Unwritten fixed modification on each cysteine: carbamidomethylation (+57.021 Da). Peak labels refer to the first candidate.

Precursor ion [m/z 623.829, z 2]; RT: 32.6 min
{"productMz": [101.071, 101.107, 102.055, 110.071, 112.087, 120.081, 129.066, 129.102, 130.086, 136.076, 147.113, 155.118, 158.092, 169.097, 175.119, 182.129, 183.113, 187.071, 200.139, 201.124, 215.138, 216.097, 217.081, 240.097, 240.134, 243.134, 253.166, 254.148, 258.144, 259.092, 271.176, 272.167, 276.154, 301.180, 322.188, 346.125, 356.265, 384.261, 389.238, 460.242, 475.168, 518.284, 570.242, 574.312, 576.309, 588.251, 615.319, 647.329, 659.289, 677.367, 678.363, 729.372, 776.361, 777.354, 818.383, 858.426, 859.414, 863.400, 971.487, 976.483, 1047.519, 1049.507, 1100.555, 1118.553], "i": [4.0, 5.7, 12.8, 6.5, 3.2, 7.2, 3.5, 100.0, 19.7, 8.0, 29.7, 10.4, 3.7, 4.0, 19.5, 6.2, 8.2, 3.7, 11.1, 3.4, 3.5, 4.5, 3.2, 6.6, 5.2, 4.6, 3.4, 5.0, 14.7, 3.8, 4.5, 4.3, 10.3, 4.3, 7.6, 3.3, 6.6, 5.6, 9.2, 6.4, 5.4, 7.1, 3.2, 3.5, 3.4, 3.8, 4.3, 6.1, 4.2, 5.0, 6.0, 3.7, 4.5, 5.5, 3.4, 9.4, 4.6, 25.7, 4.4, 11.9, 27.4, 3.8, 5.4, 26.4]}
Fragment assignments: 147.113: y1+ +K; 276.154: y2+ +E; 389.238: y3+ +L; 518.284: y4+ +E; 647.329: y5+ +E; 776.361: y6+ +E; 863.400: y7+ +S; 976.483: y8+ +L; 1047.519: y9+ +A; 1118.553: y10+ +A; 200.139: b2+ +KA; 271.176: b3+ +A; 384.261: b4+ +L; 729.372: b7+ +SEE; 858.426: b8+ +E; 971.487: b9+ +L; 1100.555: b10+ +E; 129.102: y1-H2O+; 130.086: y1-NH3+; 258.144: y2-H2O+; 182.129: b2-H2O+; 183.113: b2-NH3+; 253.166: b3-H2O+; 254.148: b3-NH3+; 101.107: a1+; 356.265: a4+; 615.319: p-NH3++; 201.124: internal LS; 215.138: internal EL-CO; 217.081: internal SE; 243.134: internal EL; 259.092: internal EE; 346.125: internal SEE; 475.168: internal SEEE; 102.055: imm(E)
Call: KAALSEEELEK (0.99)
Elemental formula: C53H91N13O21
Calculated monoisotopic mass: 1245.6452 Da
Matched intensity: 72%
Cleavages seen: 10 of 10
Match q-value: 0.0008
Protein match: Eukaryotic translation initiation factor 4 gamma 1 (EIF4G1, Q04637)
Residues: 1234-1244
Protein's organism: Homo sapiens
Termini: one end was not made by the enzyme
Stretches of unproven order: none

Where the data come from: Species: Homo sapiens. Sample conditions: strain: VCaP; material: prostate cancer cell line. Peptides were generated by digestion with trypsin. Fragmentation: HCD; instrument: Q Exactive Plus.